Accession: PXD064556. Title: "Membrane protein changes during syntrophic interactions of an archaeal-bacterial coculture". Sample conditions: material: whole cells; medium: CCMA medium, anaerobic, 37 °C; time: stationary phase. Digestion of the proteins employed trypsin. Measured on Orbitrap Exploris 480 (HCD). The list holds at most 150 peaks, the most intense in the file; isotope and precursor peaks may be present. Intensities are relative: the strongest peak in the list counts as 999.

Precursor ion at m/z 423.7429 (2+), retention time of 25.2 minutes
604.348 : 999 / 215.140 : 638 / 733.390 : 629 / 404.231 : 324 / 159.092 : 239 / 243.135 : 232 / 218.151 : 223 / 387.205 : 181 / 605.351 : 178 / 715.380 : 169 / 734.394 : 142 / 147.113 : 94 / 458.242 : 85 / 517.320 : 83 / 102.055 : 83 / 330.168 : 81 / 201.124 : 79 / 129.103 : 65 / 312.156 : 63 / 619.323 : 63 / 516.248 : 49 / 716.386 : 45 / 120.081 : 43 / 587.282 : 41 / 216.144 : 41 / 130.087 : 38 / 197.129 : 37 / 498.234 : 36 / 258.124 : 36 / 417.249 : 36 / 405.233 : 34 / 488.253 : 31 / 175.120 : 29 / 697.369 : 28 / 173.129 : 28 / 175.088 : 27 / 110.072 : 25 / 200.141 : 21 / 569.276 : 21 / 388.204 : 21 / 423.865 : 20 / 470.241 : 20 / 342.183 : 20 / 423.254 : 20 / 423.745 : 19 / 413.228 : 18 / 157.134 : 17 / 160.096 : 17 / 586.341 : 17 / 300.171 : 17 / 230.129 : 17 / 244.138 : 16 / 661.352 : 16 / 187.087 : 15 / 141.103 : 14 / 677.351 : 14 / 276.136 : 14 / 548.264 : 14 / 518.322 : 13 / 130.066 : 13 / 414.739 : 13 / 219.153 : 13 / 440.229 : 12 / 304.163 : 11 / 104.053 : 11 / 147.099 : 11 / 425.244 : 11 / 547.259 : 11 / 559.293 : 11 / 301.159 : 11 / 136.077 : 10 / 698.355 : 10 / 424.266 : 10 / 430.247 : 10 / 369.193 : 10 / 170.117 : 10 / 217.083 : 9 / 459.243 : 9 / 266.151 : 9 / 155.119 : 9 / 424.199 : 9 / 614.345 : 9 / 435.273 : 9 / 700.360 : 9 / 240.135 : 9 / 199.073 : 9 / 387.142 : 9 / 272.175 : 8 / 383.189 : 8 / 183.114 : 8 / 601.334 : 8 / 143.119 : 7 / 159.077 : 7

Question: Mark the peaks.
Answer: 147.113 y1 +K, 218.151 y2 +A, 404.231 y3 +W, 517.320 y4 +L, 604.348 y5 +S, 733.390 y6 +E, 243.135 b2 +LE, 330.168 b3 +S, 129.103 y1-H2O, 130.087 y1-NH3, 200.141 y2-H2O, 201.124 y2-NH3, 387.205 y3-NH3, 586.341 y5-H2O, 715.380 y6-H2O, 312.156 b3-H2O, 215.140 a2, 414.739 prec-H2O++, 423.745 prec++, 199.073 internal ES-H2O, 217.083 internal ES, 230.129 internal WA-CO, 258.124 internal WA, 272.175 internal LW-CO, 300.171 internal LW, 458.242 internal SLWA, 516.248 internal ESLW, 102.055 immonium E, 159.092 immonium W, 160.096 immonium W isotope, 216.144 a2 isotope, 219.153 y2 isotope, 244.138 b2 isotope, 388.204 y3-NH3 isotope, 405.233 y3 isotope, 459.243 internal SLWA isotope, 518.322 y4 isotope, 605.351 y5 isotope, 716.386 y6-H2O isotope, 734.394 y6 isotope

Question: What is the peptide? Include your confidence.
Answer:
* LESLWAK, very strong

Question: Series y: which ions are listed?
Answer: y1, y2, y3, y4, y5 and y6.